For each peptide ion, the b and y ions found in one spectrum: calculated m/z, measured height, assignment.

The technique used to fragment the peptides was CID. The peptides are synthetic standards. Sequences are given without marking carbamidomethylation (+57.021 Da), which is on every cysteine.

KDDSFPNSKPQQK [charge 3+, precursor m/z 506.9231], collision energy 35
```
(244.1292, 200) [b2]
(250.6450, 200) [y4²⁺]
(275.1714, 200) [y2]
(314.6925, 100) [y5²⁺]
(358.2085, 200) [y6²⁺]
(359.1561, 500) [b3]
(415.2299, 100) [y7²⁺]
(446.1881, 400) [b4]
(463.7563, 1700) [y8²⁺]
(500.2827, 5000) [y4]
(537.2905, 500) [y9²⁺]
(558.7697, 600) [b10²⁺]
(580.8066, 1700) [y10²⁺]
(593.2566, 1700) [b5]
(622.7990, 100) [b11²⁺]
(628.3777, 400) [y5]
(638.3200, 2700) [y11²⁺]
(686.8282, 1200) [b12²⁺]
(695.8335, 9999) [y12²⁺]
(715.4097, 700) [y6]
(804.3522, 300) [b7]
(829.4526, 300) [y7]
(891.3843, 500) [b8]
(926.5054, 800) [y8]
```

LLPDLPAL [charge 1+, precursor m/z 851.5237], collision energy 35
```
(300.1918, 1700) [y3]
(413.2758, 300) [y4]
(439.2551, 1300) [b4]
(552.3392, 6298) [b5]
(625.3555, 9999) [y6]
(649.3920, 500) [b6]
(720.4291, 1899) [b7]
(738.4396, 300) [y7]
```

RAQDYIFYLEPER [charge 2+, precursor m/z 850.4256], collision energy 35
```
(356.2041, 400) [b3]
(374.1928, 300) [b6²⁺]
(401.2143, 3300) [y3]
(471.2310, 6498) [b4]
(530.2569, 300) [y4]
(634.2944, 300) [b5]
(643.3409, 300) [y5]
(736.8564, 200) [y11²⁺]
(747.3784, 400) [b6]
(806.4043, 900) [y6]
(894.4468, 700) [b7]
(953.4727, 600) [y7]
(1057.5101, 700) [b8]
(1066.5568, 600) [y8]
(1170.5942, 1100) [b9]
(1229.6201, 9999) [y9]
(1299.6368, 6298) [b10]
(1344.6471, 300) [y10]
(1472.7056, 300) [y11]
(1525.7322, 1300) [b12]
(1543.7427, 700) [y12]
```

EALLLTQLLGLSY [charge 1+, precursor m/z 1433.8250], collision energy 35
```
(641.3868, 300) [b6]
(665.3868, 100) [y6]
(769.4454, 400) [b7]
(793.4454, 500) [y7]
(882.5295, 1700) [b8]
(995.6136, 2099) [b9]
(1007.5771, 400) [y9]
(1052.6350, 5898) [b10]
(1120.6613, 500) [y10]
(1165.7191, 9999) [b11]
(1233.7454, 400) [y11]
(1252.7511, 8900) [b12]
(1304.7825, 200) [y12]
```

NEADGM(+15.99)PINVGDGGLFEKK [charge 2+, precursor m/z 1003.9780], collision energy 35
```
(315.1299, 122) [b3]
(430.1569, 366) [b4]
(525.2849, 122) [y10²⁺]
(551.3188, 488) [y4]
(582.3064, 122) [y11²⁺]
(634.2137, 854) [b6]
(687.3748, 1097) [y13²⁺]
(721.4243, 366) [y6]
(760.8925, 610) [y14²⁺]
(778.4457, 9999) [y7]
(789.4033, 6586) [y15²⁺]
(844.3505, 732) [b8]
(846.9167, 854) [y16²⁺]
(882.4352, 2317) [y17²⁺]
(893.4727, 975) [y8]
(930.9253, 488) [b18²⁺]
(946.9565, 488) [y18²⁺]
(950.4942, 4511) [y9]
(958.3935, 1097) [b9]
(1049.5626, 1219) [y10]
(1057.4619, 1463) [b10]
(1114.4834, 366) [b11]
(1163.6055, 2439) [y11]
(1229.5103, 3779) [b12]
(1276.6896, 122) [y12]
(1373.7423, 4877) [y13]
(1456.6373, 244) [b15]
(1577.7992, 610) [y15]
(1603.7057, 244) [b16]
(1732.7483, 366) [b17]
```

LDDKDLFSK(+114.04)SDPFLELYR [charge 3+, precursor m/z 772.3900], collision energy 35
```
(229.1183, 100) [b2]
(338.1823, 500) [y2]
(344.1452, 200) [b3]
(451.2664, 1000) [y3]
(469.2607, 4299) [y7²⁺]
(472.2402, 300) [b4]
(526.7742, 200) [y8²⁺]
(570.2902, 300) [y9²⁺]
(580.3090, 2199) [y4]
(587.2672, 600) [b5]
(588.7984, 700) [b9²⁺]
(632.3144, 1200) [b10²⁺]
(689.8279, 5400) [b11²⁺]
(691.3591, 1200) [y10²⁺]
(693.3930, 2400) [y5]
(700.3512, 1500) [b6]
(734.8752, 3501) [y11²⁺]
(738.3542, 300) [b12²⁺]
(808.4094, 200) [y12²⁺]
(811.8885, 300) [b13²⁺]
(840.4614, 1100) [y6]
(847.4196, 2900) [b7]
(864.9514, 600) [y13²⁺]
(868.4305, 900) [b14²⁺]
(922.4649, 600) [y14²⁺]
(932.9518, 700) [b15²⁺]
(934.4517, 1200) [b8]
(937.5142, 9999) [y7]
(986.5124, 400) [y15²⁺]
(989.4938, 1000) [b16²⁺]
(1044.0259, 700) [y16²⁺]
(1052.5411, 1500) [y8]
(1071.0255, 400) [b17²⁺]
(1101.5393, 300) [y17²⁺]
(1139.5731, 1800) [y9]
(1176.5895, 100) [b9]
(1263.6216, 100) [b10]
(1378.6486, 1300) [b11]
```

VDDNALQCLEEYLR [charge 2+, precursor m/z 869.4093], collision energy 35
```
(288.2030, 800) [y2]
(330.1296, 300) [b3]
(444.1725, 100) [b4]
(451.2664, 2900) [y3]
(515.2096, 300) [b5]
(580.3090, 2800) [y4]
(612.3081, 300) [y9²⁺]
(628.2937, 1500) [b6]
(647.8267, 200) [y10²⁺]
(704.8481, 1500) [y11²⁺]
(709.3515, 4799) [y5]
(756.3522, 1100) [b7]
(762.3616, 200) [y12²⁺]
(819.8751, 1200) [y13²⁺]
(822.4356, 3000) [y6]
(982.4662, 9999) [y7]
(1029.4669, 900) [b9]
(1110.5248, 8998) [y8]
(1158.5095, 700) [b10]
(1223.6089, 3401) [y9]
(1287.5521, 400) [b11]
(1294.6460, 600) [y10]
(1450.6155, 500) [b12]
(1563.6996, 600) [b13]
```

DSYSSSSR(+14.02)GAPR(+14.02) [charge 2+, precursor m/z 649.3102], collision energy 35
```
(286.1874, 200) [y2]
(357.2245, 100) [y3]
(414.2459, 700) [y4]
(540.1936, 100) [b5]
(548.2807, 300) [y10²⁺]
(555.2465, 100) [b11²⁺]
(584.3627, 100) [y5]
(591.7968, 9999) [y11²⁺]
(627.2256, 100) [b6]
(884.3745, 200) [b8]
(1012.4330, 800) [b10]
(1109.4858, 200) [b11]
```

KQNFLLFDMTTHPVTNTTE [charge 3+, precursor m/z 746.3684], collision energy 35
```
(249.1081, 500) [y2]
(350.1558, 200) [y3]
(446.2580, 200) [b7²⁺]
(464.1987, 200) [y4]
(550.7646, 200) [y10²⁺]
(565.2464, 1000) [y5]
(616.2848, 500) [y11²⁺]
(619.8156, 200) [b10²⁺]
(631.3562, 300) [b5]
(664.3148, 1700) [y6]
(670.3394, 300) [b11²⁺]
(673.7983, 1000) [y12²⁺]
(738.8688, 600) [b12²⁺]
(761.3676, 400) [y7]
(836.9294, 6298) [b14²⁺]
(860.4166, 100) [y15²⁺]
(887.4532, 1899) [b15²⁺]
(891.5087, 100) [b7]
(898.4265, 200) [y8]
(933.9507, 100) [y16²⁺]
(944.4747, 2300) [b16²⁺]
(990.9722, 100) [y17²⁺]
(994.9986, 7001) [b17²⁺]
(999.4742, 100) [y9]
(1006.5356, 300) [b8]
(1045.5225, 9999) [b18²⁺]
(1055.0015, 300) [y18²⁺]
(1100.5219, 100) [y10]
```

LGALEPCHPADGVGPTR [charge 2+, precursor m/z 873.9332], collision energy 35
```
(355.2340, 100) [b4]
(373.2194, 100) [y3]
(430.2408, 1000) [y4]
(439.7131, 300) [b8²⁺]
(484.2766, 600) [b5]
(503.7569, 400) [y10²⁺]
(529.3093, 200) [y5]
(583.7722, 200) [y11²⁺]
(586.3307, 9501) [y6]
(632.2986, 4499) [y12²⁺]
(687.8271, 1600) [b14²⁺]
(696.8199, 300) [y13²⁺]
(701.3577, 600) [y7]
(741.3600, 400) [b7]
(753.3619, 700) [y14²⁺]
(772.3948, 300) [y8]
(788.8805, 900) [y15²⁺]
(817.3912, 600) [y16²⁺]
(869.4476, 500) [y9]
(878.4189, 200) [b8]
(1006.5065, 1400) [y10]
(1046.5088, 400) [b10]
(1161.5358, 4199) [b11]
(1166.5371, 400) [y11]
(1218.5571, 200) [b12]
(1263.5898, 9999) [y12]
(1317.6256, 1000) [b13]
(1374.6471, 300) [b14]
(1392.6324, 600) [y13]
(1572.7476, 100) [b16]
```